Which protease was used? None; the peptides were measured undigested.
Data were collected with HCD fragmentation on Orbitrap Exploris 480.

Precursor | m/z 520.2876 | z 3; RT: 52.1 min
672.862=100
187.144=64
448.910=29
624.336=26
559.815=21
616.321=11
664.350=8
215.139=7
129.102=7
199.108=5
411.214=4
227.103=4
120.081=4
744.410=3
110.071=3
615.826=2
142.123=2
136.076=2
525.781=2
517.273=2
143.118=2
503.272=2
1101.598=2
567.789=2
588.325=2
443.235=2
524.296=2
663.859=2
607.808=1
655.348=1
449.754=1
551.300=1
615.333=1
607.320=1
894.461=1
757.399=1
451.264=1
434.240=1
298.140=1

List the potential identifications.
TIPEAFRGVHRYL (prob. 99%)

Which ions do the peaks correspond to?
imm H: 110.071
imm F: 120.081
imm Y: 136.076
a2: 187.144
int PE-CO: 199.108
b2: 215.139
int PE: 227.103
int PEA: 298.140
y3-NH3: 434.240
y11^3: 448.910
y3: 451.264
y8^2: 524.296
y9-NH3^2: 551.300
y9^2: 559.815
y4: 588.325
y10-H2O^2: 615.333
y10-NH3^2: 615.826
y10^2: 624.336
y11-H2O^2: 663.859
y11-NH3^2: 664.350
y11^2: 672.862
y6: 744.410
y9-NH3: 1101.598